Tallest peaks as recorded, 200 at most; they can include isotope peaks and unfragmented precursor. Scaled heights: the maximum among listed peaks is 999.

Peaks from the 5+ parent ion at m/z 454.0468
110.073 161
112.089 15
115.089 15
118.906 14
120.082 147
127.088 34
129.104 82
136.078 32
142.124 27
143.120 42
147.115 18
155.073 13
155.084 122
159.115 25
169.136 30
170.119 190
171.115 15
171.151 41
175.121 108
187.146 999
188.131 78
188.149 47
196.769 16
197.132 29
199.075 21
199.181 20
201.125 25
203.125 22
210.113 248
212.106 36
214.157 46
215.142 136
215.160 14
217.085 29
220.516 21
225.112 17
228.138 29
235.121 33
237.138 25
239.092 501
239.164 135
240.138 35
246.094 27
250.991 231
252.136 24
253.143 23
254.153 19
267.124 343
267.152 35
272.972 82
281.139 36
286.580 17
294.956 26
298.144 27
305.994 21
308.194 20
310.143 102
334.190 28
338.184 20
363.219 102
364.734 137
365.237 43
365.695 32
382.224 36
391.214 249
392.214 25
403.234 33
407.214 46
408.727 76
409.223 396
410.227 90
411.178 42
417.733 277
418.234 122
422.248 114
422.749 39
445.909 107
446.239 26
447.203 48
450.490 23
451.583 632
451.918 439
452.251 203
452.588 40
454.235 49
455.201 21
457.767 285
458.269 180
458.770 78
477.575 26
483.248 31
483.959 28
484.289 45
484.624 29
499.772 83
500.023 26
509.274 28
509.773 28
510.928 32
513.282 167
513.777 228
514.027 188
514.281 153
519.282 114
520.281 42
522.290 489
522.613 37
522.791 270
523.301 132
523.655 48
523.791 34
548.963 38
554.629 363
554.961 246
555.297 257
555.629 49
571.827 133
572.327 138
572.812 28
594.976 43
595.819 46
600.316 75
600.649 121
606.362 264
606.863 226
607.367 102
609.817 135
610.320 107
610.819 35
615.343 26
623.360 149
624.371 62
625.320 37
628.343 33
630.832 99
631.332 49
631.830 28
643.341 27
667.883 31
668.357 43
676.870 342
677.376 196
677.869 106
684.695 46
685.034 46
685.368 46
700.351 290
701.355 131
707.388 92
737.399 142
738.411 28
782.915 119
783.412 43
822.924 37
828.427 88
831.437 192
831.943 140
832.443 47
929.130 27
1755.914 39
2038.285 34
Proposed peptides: {"TLGPVHPPDPQRHPNTLSFR": "99%"}
Monoisotopic mass: 2265.1767 Da
Precursor mass error: +9.2 ppm
Share of listed intensity explained: 45%
Cleavages seen: 11 of 19
Protein: Serine/threonine-protein kinase Nek6 (NEK6, Q9HC98)
Protein positions: 20-39
Residues whose order the peaks leave open: T1-L2, G3-V5, P8-D9, Q11-H13, T16-L17, S18-F19
Matched peaks:
H immonium	110.07
R-17 immonium	112.09
F immonium	120.08
y1	175.12
a2	187.15
a2 iso1	188.15
b2-18	197.13
b2	215.14
y4-17(2+)	253.14
b3-18	254.15
internal-PPD	310.14
internal-PVH	334.19
internal-PQR	382.22
y3-18	391.21
y3-18 iso1	392.21
y7-18(2+)	408.73
y3	409.22
y3 iso1	410.23
y7(2+)	417.73
y7(2+) iso1	418.23
internal-HPPD	447.20
y11(3+)	451.58
y11(3+) iso1	451.92
y11(3+) iso2	452.25
y11(3+) iso3	452.59
internal-PQRH	519.28
internal-PQRH iso1	520.28
y14(3+)	554.63
y14(3+) iso1	554.96
y14(3+) iso2	555.30
y14(3+) iso3	555.63
y15(3+)	600.32
y15(3+) iso1	600.65
y5	623.36
y10(2+)	628.34
y11-17(2+)	668.36
y11(2+)	676.87
y11(2+) iso1	677.38
y18(3+)	684.70
y18(3+) iso1	685.03
y18(3+) iso2	685.37
y6	737.40
y13(2+)	782.92
y13(2+) iso1	783.41
y14-17(2+)	822.92
y14(2+)	831.44
y14(2+) iso1	831.94
y14(2+) iso2	832.44

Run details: The sample analysed here came from Homo sapiens. Ions fragmented via HCD.